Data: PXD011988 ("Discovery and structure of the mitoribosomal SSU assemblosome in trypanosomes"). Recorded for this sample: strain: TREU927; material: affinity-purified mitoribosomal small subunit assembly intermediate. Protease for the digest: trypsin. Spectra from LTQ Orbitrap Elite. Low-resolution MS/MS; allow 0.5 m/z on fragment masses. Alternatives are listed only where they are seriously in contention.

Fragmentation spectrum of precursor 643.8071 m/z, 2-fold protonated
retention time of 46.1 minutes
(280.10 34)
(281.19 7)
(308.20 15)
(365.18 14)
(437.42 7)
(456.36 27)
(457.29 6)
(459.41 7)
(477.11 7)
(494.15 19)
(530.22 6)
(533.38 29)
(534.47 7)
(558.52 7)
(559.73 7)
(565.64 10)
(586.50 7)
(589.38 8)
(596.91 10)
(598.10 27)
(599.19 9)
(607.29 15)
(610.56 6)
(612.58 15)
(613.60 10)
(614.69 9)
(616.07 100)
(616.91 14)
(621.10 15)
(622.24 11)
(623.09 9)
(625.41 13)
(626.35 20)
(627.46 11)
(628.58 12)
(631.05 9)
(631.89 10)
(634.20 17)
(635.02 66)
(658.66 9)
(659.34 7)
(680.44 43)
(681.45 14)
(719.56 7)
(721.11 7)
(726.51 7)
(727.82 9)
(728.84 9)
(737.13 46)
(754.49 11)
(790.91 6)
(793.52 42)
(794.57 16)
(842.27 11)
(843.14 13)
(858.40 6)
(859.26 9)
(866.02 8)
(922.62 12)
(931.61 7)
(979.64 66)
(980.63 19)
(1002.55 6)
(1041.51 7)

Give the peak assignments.
y5 533.38
y6 +F 680.44
y7 +L 793.52
y8 +E 922.62
y9 +G 979.64
b2 +C(cam)F 308.20
b3 +G 365.18
b4 +E 494.15
b5 +L 607.29
b6 +F 754.49
b9 +SAE 1041.51
b5-H2O 589.38
a2 280.10
precursor-H2O^2 635.02
y5 iso1 534.47
y6 iso1 681.45
y7 iso1 794.57
y9 iso1 980.63

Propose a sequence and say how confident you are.
C(cam)FGELFSAEVK
Confidence in the match: 99%